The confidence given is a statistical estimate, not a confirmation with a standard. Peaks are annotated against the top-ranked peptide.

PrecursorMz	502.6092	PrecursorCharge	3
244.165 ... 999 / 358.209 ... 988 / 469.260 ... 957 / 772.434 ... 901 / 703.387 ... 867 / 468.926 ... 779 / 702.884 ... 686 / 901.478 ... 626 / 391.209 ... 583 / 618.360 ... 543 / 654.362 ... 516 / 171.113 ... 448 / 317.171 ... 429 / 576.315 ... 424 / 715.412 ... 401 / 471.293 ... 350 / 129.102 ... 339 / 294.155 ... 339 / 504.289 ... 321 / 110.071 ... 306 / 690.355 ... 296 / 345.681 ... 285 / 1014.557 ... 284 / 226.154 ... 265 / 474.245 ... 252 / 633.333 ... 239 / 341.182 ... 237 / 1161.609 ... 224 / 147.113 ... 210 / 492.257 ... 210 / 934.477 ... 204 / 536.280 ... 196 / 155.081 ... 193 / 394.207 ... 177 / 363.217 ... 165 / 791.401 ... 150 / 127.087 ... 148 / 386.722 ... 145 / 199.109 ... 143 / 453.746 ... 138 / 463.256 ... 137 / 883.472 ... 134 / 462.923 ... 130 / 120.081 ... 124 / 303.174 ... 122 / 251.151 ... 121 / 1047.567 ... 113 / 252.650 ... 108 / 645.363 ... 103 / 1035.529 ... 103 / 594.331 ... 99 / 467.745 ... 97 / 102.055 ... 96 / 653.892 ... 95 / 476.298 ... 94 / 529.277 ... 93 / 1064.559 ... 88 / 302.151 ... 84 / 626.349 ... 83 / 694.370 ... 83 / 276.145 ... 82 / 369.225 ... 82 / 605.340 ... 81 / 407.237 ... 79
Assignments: y(1) +K 147.113, y(2) +P 244.165, y(3) +N 358.209, y(4) +I 471.293, y(5) +F 618.360, y(6) +P 715.412, y(7) +G 772.434, y(7)(2+) 386.722, y(8) +E 901.478, y(9) +L 1014.557, y(10)(2+) +H 576.315, y(12)(2+) +GV 654.362, y(13)(2+) +P 702.884, y(13)(3+) 468.926, b(2) +TP 199.109, b(5) +GVH 492.257, b(6) +L 605.340, b(6)(2+) 303.174, b(8) +EG 791.401, b(10) +PF 1035.529, y(1)-H2O 129.102, y(2)-H2O 226.154, y(3)-NH3 341.182, y(8)-H2O 883.472, y(13)-NH3(2+) 694.370, b(5)-H2O 474.245, a(2) 171.113, internal PG-CO 127.087, internal PG 155.081, internal HL 251.151, internal GVH 294.155, internal GPF 302.151, internal PGVH 391.209, internal GVHL 407.237, internal PGVHLE 633.333, imm(E) 102.055, imm(H) 110.071, imm(F) 120.081, y(13)(3+) 13C 469.260, y(13)(2+) 13C 703.387
Sequences that fit:
1) TPGVHLEGPFINPK (0.99)
Molecular formula: C70H108N18O19
Intensity explained: 79%
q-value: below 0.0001
Protein: N-acetylglucosamine-6-phosphate deacetylase (Amuc_0948, B2UQP5)
Protein's organism: Akkermansia muciniphila
Precursor neutral mass: 1504.806 Da

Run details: In terms of species, the sample is from Akkermansia muciniphila ATCC BAA-835. Sample conditions: strain: MucT (ATCC BAA-835); material: cells; medium: basal medium; treatment: vehicle control; time: 21 h. Protein cleavage by trypsin. Spectra were acquired by HCD fragmentation; the instrument was Orbitrap Exploris 480.